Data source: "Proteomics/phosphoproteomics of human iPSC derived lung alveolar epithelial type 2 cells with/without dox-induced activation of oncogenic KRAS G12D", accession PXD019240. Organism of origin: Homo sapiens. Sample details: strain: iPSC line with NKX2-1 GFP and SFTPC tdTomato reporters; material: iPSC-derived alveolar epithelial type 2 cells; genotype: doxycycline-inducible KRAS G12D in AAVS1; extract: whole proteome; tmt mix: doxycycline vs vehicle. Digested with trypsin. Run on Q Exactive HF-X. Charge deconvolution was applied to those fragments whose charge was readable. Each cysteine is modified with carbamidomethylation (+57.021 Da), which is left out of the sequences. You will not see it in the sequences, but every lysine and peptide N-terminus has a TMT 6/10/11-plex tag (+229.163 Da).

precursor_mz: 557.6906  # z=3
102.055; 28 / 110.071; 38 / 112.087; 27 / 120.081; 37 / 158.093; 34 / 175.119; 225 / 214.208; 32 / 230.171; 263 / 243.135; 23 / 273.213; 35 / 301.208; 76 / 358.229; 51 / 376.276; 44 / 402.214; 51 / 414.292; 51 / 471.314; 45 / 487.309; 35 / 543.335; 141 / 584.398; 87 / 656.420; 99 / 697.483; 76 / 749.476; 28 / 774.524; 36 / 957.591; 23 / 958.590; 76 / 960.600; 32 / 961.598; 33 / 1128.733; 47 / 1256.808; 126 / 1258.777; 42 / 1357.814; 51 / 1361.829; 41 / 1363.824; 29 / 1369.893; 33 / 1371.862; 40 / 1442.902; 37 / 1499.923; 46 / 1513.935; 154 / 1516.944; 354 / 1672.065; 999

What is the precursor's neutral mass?
1670.050 Da, calculated as (m/z − 1.00728) × 3.

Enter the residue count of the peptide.
10 amino acid residues.

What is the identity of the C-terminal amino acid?
Arginine, i.e. R.

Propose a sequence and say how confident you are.
AIELLEKLQR [0.99]

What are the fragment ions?
  102.055 Imm-E
  112.087 Imm-R-NH3
  158.093 y1-NH3
  175.119 y1
  230.171 tag ion
  273.213 a1
  301.208 b1
  414.292 b2
  543.335 b3
  656.420 b4
  1128.733 y7

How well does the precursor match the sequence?
The mass error is +0.2 ppm, as the calculated m/z is 557.6905.

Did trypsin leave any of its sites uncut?
1; cleavage was missed after K7.

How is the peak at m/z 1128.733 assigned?
mz=1128.733; ion=y7; description=the last 7 residues (LLEKLQR), charge 1+

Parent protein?
Protein lin-7 homolog C (LIN7C, Q9NUP9), residues 17 to 26.